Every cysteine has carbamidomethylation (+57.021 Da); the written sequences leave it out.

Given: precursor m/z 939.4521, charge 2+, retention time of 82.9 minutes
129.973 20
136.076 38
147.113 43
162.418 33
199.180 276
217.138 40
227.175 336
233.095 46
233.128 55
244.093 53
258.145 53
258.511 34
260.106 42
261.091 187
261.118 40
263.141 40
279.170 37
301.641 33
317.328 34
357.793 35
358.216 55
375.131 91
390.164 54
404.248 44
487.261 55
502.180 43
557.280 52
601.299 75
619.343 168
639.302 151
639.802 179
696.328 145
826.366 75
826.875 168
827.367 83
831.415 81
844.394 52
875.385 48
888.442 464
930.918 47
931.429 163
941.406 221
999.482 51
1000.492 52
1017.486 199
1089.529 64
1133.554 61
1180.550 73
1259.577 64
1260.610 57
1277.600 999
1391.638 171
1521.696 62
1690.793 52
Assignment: LLMENPYEGPDSQKEK
How sure: 99%
Not ruled out: nothing close
Modified residues: none
Molecular formula: C81H128N20O29S
Calculated monoisotopic mass: 1876.8877 Da
Precursor error: +1.0 ppm
From protein: Sister chromatid cohesion protein DCC1 (DSCC1, Q9BVC3)
Residues: 141-156
Species: Homo sapiens
Order not fixed by the main ion series: P10-D11, S12-Q13, K14-E15
Fragment annotation:
129.973 20 none
136.076 38 Y immonium
147.113 43 y1
162.418 33 none
199.180 276 a2
217.138 40 none
227.175 336 b2
233.095 46 int(ME-CO)
233.128 55 none
244.093 53 int(EN)
258.145 53 y2-H2O
258.511 34 none
260.106 42 none
261.091 187 int(ME)
261.118 40 none
263.141 40 none
279.170 37 none
301.641 33 none
317.328 34 none
357.793 35 none
358.216 55 b3
375.131 91 int(MEN)
390.164 54 int(PYE)
404.248 44 y3
487.261 55 b4
502.180 43 none
557.280 52 none
601.299 75 b5
619.343 168 y5
639.302 151 y11(2+)
639.802 179 y11(2+) 13C
696.328 145 y12(2+)
826.366 75 y14(2+)
826.875 168 none
827.367 83 none
831.415 81 y7
844.394 52 b7-NH3
875.385 48 none
888.442 464 y8
930.918 47 none
931.429 163 none
941.406 221 none
999.482 51 y9-H2O
1000.492 52 y9-H2O 13C
1017.486 199 y9
1089.529 64 none
1133.554 61 none
1180.550 73 y10
1259.577 64 b11
1260.610 57 none
1277.600 999 y11
1391.638 171 y12
1521.696 62 none
1690.793 52 none

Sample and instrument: Taxonomy: Homo sapiens. The sample: strain: LoVo. Protein digestion was performed with trypsin. The spectra were recorded with HCD fragmentation.